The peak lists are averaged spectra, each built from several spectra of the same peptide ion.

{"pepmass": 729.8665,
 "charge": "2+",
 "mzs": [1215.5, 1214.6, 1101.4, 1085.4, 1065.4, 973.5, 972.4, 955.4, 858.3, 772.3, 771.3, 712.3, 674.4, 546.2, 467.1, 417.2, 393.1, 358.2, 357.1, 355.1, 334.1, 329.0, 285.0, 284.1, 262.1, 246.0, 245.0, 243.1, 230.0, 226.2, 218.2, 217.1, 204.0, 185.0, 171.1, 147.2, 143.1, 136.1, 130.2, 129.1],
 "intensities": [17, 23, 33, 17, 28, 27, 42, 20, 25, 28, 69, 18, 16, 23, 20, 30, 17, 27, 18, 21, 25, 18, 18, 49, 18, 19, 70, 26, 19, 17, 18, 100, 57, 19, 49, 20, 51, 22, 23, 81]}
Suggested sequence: MLLENSPQEAQAK (99%)
Mods: none
Formula: C61H103N17O22S
Cleavages seen: 9 of 12
Stretches of unproven order: M1-L2, A10-A12
Annotated peaks:
ion	m/z
y1 +K	147.2
y4 +AQA	417.2
y5 +E	546.2
y6 +Q	674.4
y7 +P	771.3
y8 +S	858.3
y9 +N	972.4
y10 +E	1101.4
y11 +L	1214.6
b2 +ML	245.0
b3 +L	358.2
y1-H2O	129.1
y9-NH3	955.4
a2	217.1
y7 isotope	772.3
y9 isotope	973.5
y11 isotope	1215.5

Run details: Derived from Zea mays. Acquired with HCD fragmentation. Fragment masses are of low resolution, good to about 0.5 m/z.